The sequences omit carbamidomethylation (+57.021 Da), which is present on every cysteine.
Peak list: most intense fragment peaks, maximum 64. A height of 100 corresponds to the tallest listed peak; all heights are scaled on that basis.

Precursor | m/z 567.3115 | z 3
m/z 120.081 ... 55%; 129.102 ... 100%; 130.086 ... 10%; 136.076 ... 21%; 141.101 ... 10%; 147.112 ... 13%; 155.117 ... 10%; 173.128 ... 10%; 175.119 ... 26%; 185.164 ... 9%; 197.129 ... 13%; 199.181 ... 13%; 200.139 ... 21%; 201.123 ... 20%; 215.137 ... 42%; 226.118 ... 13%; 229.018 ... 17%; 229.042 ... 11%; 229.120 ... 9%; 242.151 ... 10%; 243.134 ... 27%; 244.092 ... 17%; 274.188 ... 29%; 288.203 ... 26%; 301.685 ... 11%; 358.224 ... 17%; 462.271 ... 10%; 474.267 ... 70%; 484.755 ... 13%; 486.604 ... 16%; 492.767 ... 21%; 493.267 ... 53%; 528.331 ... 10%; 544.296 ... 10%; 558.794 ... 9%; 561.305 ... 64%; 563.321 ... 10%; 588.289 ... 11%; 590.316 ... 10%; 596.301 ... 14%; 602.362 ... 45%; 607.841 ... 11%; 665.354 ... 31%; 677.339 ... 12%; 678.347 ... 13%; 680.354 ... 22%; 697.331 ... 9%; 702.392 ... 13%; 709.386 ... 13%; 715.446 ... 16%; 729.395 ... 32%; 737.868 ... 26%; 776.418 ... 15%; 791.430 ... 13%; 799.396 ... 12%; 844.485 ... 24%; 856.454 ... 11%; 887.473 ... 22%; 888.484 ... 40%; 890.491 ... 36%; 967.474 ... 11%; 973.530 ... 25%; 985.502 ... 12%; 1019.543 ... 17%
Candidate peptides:
1. ELKDQIEELKAEVR	0.99
Mods: none | Cleavages seen: 10 of 13 | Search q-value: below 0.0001 | Protein match: EVI5-like protein (EVI5L, Q96CN4) | Organism: Homo sapiens | Observed mass: 1698.913 Da | Order not shown by the fragments: E1-L2, Q5-I6, A11-E12
Identified fragments: y(4) (474.267); parent-H2O^3+ (561.305); y(5) (602.362); a(2) (215.137); y(12)^2+ (729.395); y(11)^2+ (665.354); y(2) (274.188); b(2) (243.134); y(1) (175.119); y(8) (973.530); y(7) (844.485); y(6)^2+ (358.224); y(12)^3+ (486.604); y(6) (715.446); b(5)-H2O (596.301); b(6)-H2O (709.386); y(5)^2+ (301.685); y(10)^2+ (607.841); b(8)-H2O (967.474)

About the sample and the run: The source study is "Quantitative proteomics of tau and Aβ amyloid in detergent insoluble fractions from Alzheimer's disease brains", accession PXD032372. The origin of the sample is Homo sapiens. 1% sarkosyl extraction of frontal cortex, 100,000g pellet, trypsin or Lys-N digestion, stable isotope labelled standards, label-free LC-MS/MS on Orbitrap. The sample: material: frontal cortex; clinical group: Alzheimer's disease. The protease here was trypsin. Instrument used: Orbitrap Eclipse. Fragmentation used: HCD.